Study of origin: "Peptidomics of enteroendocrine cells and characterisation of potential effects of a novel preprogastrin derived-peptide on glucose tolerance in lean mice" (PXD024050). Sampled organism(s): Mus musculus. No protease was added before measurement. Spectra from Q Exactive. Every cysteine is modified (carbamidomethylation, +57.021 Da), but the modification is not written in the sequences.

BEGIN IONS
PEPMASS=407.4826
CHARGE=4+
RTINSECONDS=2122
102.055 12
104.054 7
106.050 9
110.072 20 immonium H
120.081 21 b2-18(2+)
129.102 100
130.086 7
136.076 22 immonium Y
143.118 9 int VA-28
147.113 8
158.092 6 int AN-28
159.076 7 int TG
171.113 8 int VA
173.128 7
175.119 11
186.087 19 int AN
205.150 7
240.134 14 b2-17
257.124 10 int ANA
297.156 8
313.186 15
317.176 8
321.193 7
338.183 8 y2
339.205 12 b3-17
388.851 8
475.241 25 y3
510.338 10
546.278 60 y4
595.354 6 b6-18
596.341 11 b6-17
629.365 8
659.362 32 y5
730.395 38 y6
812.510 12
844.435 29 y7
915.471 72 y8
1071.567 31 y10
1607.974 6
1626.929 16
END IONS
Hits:
1. QKVVTGVANALAHRY 99%
Molecular formula: C72H119N23O20
Monoisotopic mass: 1625.9002 Da
Cleavages seen: 8 of 14
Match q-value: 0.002
Source protein: Hemoglobin fetal subunit beta (P02081)
Protein's organism: Bos taurus
Residues the ladder does not order: Q1-T5, G6-V7, R14-Y15